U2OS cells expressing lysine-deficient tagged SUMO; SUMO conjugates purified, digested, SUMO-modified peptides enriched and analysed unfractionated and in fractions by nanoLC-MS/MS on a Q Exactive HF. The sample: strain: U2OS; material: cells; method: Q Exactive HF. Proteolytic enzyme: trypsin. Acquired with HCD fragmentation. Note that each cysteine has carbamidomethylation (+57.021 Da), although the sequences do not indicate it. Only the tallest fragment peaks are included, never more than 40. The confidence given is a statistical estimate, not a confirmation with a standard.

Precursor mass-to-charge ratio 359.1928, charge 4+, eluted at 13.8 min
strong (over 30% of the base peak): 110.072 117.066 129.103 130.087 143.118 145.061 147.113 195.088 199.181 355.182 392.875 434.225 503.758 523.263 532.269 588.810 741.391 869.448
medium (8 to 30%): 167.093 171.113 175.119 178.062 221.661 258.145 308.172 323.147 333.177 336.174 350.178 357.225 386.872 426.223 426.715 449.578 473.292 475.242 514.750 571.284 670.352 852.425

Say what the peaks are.
532.269 -> y10++, 143.118 -> int. GL-CO, 110.072 -> Imm-H, 195.088 -> int. GH, 392.875 -> y11+++, 588.810 -> y11++, 117.066 -> a2, 434.225 -> y4, 145.061 -> b2, 503.758 -> y9++, 869.448 -> y8, 129.103 -> y1-H2O, 741.391 -> y7, 147.113 -> y1, 355.182 -> y10+++, 130.087 -> y1-NH3, 523.263 -> y10-H2O++, 571.284 -> y5, 171.113 -> int. GL, 336.174 -> y9+++, 167.093 -> y3++, 333.177 -> y3, 852.425 -> y8-NH3, 670.352 -> y6, 308.172 -> int. IGH, 323.147 -> int. GHQ, 426.715 -> y8-NH3++, 258.145 -> b3, 426.223 -> y8-H2O++, 449.578 -> y13+++, 386.872 -> b12+++

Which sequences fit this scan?
SGLIGHQAVHTGEK
Match probability: 99%
Lower-ranked matches: nothing close